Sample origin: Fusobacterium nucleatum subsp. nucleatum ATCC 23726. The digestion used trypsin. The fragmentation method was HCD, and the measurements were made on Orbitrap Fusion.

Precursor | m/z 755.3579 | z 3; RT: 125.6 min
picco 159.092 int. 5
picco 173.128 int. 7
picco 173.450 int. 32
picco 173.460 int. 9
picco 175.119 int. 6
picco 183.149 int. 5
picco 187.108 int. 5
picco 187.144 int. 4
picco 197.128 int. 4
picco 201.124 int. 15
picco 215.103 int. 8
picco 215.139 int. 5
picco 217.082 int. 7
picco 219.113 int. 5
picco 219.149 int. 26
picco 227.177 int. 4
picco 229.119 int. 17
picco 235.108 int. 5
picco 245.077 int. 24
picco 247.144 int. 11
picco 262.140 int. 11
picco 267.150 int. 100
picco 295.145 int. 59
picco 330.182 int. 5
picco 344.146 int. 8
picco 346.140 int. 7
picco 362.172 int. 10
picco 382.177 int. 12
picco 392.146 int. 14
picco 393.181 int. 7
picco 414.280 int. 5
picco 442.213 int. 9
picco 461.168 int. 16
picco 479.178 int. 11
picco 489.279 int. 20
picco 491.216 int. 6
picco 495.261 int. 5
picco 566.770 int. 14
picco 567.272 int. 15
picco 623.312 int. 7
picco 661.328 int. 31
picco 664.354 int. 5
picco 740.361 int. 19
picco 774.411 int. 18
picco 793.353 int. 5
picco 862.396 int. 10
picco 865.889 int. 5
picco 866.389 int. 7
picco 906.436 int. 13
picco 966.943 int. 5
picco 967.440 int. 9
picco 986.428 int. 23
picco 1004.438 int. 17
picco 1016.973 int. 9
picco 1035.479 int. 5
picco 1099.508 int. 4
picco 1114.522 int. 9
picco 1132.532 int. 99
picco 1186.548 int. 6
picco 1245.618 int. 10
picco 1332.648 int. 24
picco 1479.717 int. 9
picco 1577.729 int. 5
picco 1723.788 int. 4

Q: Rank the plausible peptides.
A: FFFVDEFSLPELREDMDK
How sure: very high

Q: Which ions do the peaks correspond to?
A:
| m/z | ion |
|---|---|
| 262.14 | y2+ |
| 393.18 | y3+ |
| 793.35 | y6+ |
| 906.44 | y7+ |
| 1035.48 | y8+ |
| 566.77 | y9++ |
| 1245.62 | y10+ |
| 623.31 | y10++ |
| 1332.65 | y11+ |
| 1479.72 | y12+ |
| 740.36 | y12++ |
| 1723.79 | y14+ |
| 862.40 | y14++ |
| 295.15 | b2+ |
| 442.21 | b3+ |
| 1132.53 | b9+ |
| 1114.52 | b9-H2O+ |
| 267.15 | a2+ |
| 173.13 | internal SL-CO |
| 187.11 | internal VD-CO |
| 201.12 | internal SL |
| 215.10 | internal VD |
| 217.08 | internal DE-CO |
| 219.15 | internal FV-CO |
| 235.11 | internal FS |
| 245.08 | internal DE |
| 247.14 | internal FV |
| 344.15 | internal VDE |
| 362.17 | internal FVD |
| 392.15 | internal DEF |
| 479.18 | internal DEFS |
| 491.22 | internal FVDE |
| 567.27 | y9++ M+1 |

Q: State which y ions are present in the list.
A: y2, y3, y6, y7, y8, y9, y10, y11, y12 and y14.

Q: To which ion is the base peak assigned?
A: For m/z 267.150, the assignment is a2+: the first 2 residues (FF), charge 1+, minus CO.